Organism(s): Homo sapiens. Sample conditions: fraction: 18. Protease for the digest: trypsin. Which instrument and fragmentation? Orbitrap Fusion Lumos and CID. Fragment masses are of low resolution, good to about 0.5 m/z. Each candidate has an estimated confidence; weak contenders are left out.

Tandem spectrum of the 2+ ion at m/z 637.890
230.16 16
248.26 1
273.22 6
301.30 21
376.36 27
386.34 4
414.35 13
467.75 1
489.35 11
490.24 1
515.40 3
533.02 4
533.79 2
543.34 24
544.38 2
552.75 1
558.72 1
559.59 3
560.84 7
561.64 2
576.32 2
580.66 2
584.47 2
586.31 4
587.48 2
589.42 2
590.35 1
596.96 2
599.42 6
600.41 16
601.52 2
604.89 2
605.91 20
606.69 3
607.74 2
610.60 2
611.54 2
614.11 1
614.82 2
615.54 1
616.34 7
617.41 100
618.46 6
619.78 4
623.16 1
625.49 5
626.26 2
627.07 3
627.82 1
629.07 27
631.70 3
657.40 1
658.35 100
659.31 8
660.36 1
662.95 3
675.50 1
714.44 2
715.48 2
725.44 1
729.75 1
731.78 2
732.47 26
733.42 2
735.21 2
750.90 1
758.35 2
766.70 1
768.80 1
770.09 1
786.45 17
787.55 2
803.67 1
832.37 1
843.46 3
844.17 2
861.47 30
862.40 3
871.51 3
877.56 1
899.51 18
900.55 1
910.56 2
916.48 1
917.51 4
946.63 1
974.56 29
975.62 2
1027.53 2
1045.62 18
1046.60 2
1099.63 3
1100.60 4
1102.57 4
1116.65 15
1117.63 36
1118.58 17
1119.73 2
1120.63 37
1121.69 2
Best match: (tmt)-AIEDQLK(tmt) (confidence 0.99)
PTMs: a TMT 6/10/11-plex tag on the N-terminus and a TMT 6/10/11-plex tag on K7
Theoretical neutral mass: 1273.7647 Da
Cleavages seen: 6 of 6
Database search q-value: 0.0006
From protein: Deubiquitinase OTUD6B (OTUD6B, Q8N6M0)
Residues: 162-168
Observed mass: 1273.765 Da
Interpreted peaks: y1 = 376.36 | y2 = 489.35 | y3 = 617.41 | y4 = 732.47 | y5 = 861.47 | y6 = 974.56 | b1 = 301.30 | b2 = 414.35 | b3 = 543.34 | b4 = 658.35 | b5 = 786.45 | b6 = 899.51 | y3-H2O = 599.42 | y3-NH3 = 600.41 | y4-H2O = 714.44 | y5-H2O = 843.46 | a1 = 273.22 | a2 = 386.34 | a3 = 515.40 | a6 = 871.51 | precursor-H2O(2+) = 629.07 | y2 13C = 490.24 | b3 13C = 544.38 | y3-NH3 13C = 601.52 | y3 13C = 618.46 | b4 13C = 659.31 | y4 13C = 733.42 | b5 13C = 787.55 | y5 13C = 862.40 | b6 13C = 900.55 | y6 13C = 975.62